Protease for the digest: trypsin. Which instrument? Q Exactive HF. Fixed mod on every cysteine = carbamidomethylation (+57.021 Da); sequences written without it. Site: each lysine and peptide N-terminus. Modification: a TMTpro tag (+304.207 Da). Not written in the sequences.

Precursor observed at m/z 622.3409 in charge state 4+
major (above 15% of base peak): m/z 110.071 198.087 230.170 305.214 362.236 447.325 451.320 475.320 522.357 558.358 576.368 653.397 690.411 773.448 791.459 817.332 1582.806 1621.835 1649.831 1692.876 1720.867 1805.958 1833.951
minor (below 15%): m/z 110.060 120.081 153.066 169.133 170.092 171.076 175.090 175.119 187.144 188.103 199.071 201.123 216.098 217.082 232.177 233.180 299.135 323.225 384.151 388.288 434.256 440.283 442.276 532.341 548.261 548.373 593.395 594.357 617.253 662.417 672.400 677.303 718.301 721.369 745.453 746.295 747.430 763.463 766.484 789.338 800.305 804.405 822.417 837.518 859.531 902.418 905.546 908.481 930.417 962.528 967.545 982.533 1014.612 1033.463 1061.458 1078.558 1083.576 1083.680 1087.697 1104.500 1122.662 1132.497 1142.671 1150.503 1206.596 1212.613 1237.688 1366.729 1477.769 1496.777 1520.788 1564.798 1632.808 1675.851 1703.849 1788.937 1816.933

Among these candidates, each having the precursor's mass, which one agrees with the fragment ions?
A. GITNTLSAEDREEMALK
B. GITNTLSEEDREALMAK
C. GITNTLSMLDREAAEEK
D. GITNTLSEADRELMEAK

The peptide is GITNTLSEEDREALMAK (B).

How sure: 99%
Identified fragments: 188.103: int TN-CO; 198.087: int TN-H2O; 199.071: int SE-H2O; 201.123: int LS; 216.098: int TN; 217.082: int SE; 305.214: cleaved tag; 362.236: b1; 447.325: a2; 451.320: y1; 475.320: b2; 522.357: y2; 548.373: a3; 558.358: b3-H2O; 576.368: b3; 653.397: y3; 662.417: a4; 672.400: b4-H2O; 690.411: b4; 763.463: a5; 766.484: y4; 773.448: b5-H2O; 791.459: b5; 837.518: y5; 908.481: b14-H2O^2+; 1122.662: y7; 1237.688: y8; 1366.729: y9; 1477.769: y10-H2O; 1520.788: b11; 1564.798: y11-H2O; 1582.806: y11; 1621.835: a12; 1632.808: b12-NH3; 1649.831: b12; 1692.876: a13; 1703.849: b13-NH3; 1720.867: b13; 1805.958: a14; 1816.933: b14-NH3; 1833.951: b14